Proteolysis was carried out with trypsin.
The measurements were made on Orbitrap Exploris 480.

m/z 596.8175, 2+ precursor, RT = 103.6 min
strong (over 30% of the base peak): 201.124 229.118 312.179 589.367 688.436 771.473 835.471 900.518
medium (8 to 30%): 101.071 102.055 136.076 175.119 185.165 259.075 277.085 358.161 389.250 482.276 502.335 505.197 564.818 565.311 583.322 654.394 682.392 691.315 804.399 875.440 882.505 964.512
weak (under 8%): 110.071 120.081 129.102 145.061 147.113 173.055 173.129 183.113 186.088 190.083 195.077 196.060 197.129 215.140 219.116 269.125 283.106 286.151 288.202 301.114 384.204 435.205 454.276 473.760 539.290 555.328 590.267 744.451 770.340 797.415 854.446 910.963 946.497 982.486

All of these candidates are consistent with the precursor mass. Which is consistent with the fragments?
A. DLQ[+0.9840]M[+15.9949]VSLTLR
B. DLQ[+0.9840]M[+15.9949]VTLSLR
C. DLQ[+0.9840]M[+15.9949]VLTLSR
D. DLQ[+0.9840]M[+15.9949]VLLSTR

DLQ[+0.9840]M[+15.9949]VSLTLR (A). A count of matched b and y ions gives 11 for A, 9 for B, 8 for C and 8 for D.

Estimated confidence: 0.99
Annotated peaks:
y1: 175.119
int(LT-H2O): 197.129
a2: 201.124
int(LT): 215.140
b2: 229.118
int(Q[+0.9840]M[+15.9949]): 277.085
y2: 288.202
b3: 358.161
y3: 389.250
y8-H2O²⁺: 473.760
y4: 502.335
b4: 505.197
prec-CH4SO²⁺: 564.818
y5: 589.367
y6: 688.436
y7-CH4SO: 771.473
y7: 835.471
y8-CH4SO: 900.518
y8-H2O: 946.497
y8: 964.512